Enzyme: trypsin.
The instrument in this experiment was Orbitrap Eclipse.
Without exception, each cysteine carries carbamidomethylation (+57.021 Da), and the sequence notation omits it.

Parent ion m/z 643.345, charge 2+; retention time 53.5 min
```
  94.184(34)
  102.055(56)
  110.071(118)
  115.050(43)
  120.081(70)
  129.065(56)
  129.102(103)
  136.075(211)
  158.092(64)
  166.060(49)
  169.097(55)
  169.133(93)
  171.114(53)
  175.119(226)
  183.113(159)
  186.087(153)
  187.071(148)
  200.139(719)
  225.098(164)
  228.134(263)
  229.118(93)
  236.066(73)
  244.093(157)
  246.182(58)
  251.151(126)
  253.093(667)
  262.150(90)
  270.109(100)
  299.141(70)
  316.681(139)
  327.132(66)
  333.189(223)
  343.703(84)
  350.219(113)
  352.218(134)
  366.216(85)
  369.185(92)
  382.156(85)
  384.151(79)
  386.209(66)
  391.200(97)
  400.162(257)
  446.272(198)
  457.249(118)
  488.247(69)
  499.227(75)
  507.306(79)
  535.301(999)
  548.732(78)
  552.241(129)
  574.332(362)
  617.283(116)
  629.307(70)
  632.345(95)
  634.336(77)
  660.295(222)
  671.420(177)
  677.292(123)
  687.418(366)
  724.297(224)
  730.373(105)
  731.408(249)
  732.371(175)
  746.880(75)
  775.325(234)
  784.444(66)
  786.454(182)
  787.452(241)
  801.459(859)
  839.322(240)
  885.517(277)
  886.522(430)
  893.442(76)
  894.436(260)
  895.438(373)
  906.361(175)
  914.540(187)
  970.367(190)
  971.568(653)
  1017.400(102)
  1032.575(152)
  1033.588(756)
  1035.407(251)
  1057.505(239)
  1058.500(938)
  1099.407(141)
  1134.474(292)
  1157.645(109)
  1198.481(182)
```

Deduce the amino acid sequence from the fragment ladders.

With a charge of 2+, the precursor at m/z 643.345 amounts to 1284.675 Da as a neutral molecule.

y series, read from the C-terminus, beginning at water plus a proton (19.018):
y1 175.119: +156.101 = R
y2 262.150: +87.031 = S
y3 333.189: +71.039 = A
y4 446.272: +113.083 = L/I
y5 574.332: +128.060 = Q
y6 687.418: +113.086 = L/I
y7 801.459: +114.041 = N
y8 914.540: +113.081 = L/I
y9 971.568: +57.028 = G
Last y ion to whole peptide (MH+): 314.11 = residues left unassigned

b series read N-terminus first; origin at a proton (1.007):
b ion 129.065: +128.058 = a gap that may be Q, or A + G (this step gives no order)
b ion 186.087: +57.022 = G

Across the two ladders, b 186.087 to the complement of y 971.568: 129.04 = E

Partial sequence: <128.058>GEGLNLQLASR. L is written for L/I.

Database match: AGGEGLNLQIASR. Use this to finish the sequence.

AG weighs 128.059, for the gap of 128.058.
Whole peptide: calculated 1284.679 Da, measured 1284.675.

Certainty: secure
Matched peaks:
mz,ion
175.119,y1
262.150,y2
333.189,y3
446.272,y4
574.332,y5
687.418,y6
801.459,y7
914.540,y8
971.568,y9
129.065,b2
186.087,b3
158.092,a3
634.336,prec-H2O++
244.093,int. GGE
102.055,immonium E
Probably co-isolated: IHVANPVVEMDGDEM[+15.9949]TR [z=3] - b2 251.151, b3 350.219, b5 535.301, y4 552.241, y6 724.297, y7 839.322, y8 970.367, y9 1099.407